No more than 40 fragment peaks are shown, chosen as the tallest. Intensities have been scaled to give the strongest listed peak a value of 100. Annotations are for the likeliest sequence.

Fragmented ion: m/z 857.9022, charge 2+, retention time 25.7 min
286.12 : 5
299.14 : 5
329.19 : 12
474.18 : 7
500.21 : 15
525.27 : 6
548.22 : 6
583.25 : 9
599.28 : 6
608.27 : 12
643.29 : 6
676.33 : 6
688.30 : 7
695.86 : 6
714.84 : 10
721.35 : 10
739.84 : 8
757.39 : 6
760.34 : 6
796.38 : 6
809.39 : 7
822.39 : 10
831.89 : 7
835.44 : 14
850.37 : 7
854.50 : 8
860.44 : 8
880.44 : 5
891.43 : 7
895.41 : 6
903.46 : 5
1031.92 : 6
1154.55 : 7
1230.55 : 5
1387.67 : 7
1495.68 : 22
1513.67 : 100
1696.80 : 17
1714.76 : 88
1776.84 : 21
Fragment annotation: b3 = 299.14 | b5 = 500.21 | b6-H2O = 583.25 | y12-H2O²⁺ = 599.28 | y13-NH3²⁺ = 643.29 | y8 = 809.39 | y15-H2O = 1495.68 | y15 = 1513.67 | prec = 1714.76
Possible identities:
1) SNPNSTFSASVNMGSSK - 0.90
Mods: none
Calculated monoisotopic mass: 1713.7628 Da
Precursor mass error: +15.8 ppm
Precursor neutral mass: 1713.790 Da
Residues whose order the peaks leave open: S1-N2, N4-S5, T6-A9, S10-K17

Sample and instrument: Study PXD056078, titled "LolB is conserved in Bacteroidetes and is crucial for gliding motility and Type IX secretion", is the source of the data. Taxonomy: Flavobacterium johnsoniae. The digestion used trypsin. Acquisition was done on timsTOF Pro.